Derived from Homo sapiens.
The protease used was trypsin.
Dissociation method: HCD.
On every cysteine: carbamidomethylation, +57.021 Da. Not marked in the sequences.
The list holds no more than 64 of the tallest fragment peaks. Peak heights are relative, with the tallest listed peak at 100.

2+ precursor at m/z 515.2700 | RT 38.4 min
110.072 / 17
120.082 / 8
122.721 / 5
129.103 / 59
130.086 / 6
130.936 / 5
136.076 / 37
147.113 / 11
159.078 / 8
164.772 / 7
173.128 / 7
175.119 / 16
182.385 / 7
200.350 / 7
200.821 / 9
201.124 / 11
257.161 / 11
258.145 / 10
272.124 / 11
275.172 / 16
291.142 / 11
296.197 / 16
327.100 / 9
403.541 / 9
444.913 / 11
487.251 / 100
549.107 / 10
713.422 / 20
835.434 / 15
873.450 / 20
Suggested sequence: (+43.01)-ICLLPDQK, 90%
Modifications: carbamylation on the N-terminus | Molecular formula: C44H76N12O14S | Precursor mass error: -6.8 ppm | Intensity explained: 52% | Protein: Synaptotagmin-17 (SYT17, Q9BSW7) | Residues: 233-240 | Organism: Homo sapiens | Order not shown by the fragments: P5-D6
Explained peaks: 487.251 (y4), 129.103 (a1), 873.450 (y7), 713.422 (y6), 275.172 (y2), 147.113 (y1), 257.161 (y2-H2O), 258.145 (y2-NH3), 130.086 (y1-NH3)